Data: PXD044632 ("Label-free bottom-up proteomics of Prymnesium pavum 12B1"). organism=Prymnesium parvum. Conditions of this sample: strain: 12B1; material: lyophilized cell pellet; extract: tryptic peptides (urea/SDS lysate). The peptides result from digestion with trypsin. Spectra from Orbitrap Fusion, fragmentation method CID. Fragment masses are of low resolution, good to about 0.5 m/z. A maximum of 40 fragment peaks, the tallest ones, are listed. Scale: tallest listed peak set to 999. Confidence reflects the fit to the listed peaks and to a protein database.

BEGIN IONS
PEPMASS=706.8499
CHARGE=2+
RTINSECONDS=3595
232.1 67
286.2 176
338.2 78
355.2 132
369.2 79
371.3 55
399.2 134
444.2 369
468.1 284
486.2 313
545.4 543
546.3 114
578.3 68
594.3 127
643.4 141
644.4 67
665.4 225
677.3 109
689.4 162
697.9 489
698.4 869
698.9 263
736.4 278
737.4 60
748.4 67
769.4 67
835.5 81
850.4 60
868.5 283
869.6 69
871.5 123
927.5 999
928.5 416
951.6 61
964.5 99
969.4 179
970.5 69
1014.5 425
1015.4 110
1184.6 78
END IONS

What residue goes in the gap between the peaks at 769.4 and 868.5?
The interval measures 99.1 and matches valine (V), residue mass 99.1.

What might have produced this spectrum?
1. VDALSPDAVTPDGR - almost certain

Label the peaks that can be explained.
232.1 -> y(2)+, 286.2 -> b(3)+, 371.3 -> a(4)+, 399.2 -> b(4)+, 444.2 -> y(4)+, 468.1 -> b(5)-H2O+, 486.2 -> b(5)+, 545.4 -> y(5)+, 546.3 -> y(5)+ isotope, 644.4 -> y(6)+, 697.9 -> prec-H2O++, 769.4 -> b(8)+, 850.4 -> b(9)-H2O+, 868.5 -> b(9)+, 869.6 -> b(9)+ isotope, 927.5 -> y(9)+, 928.5 -> y(9)+ isotope, 951.6 -> b(10)-H2O+, 969.4 -> b(10)+, 970.5 -> b(10)+ isotope, 1014.5 -> y(10)+, 1015.4 -> y(10)+ isotope

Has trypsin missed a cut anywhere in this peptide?
None present.

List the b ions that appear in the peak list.
b3, b4, b5, b8, b9 and b10.

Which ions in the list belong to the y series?
y2, y4, y5, y6, y9 and y10.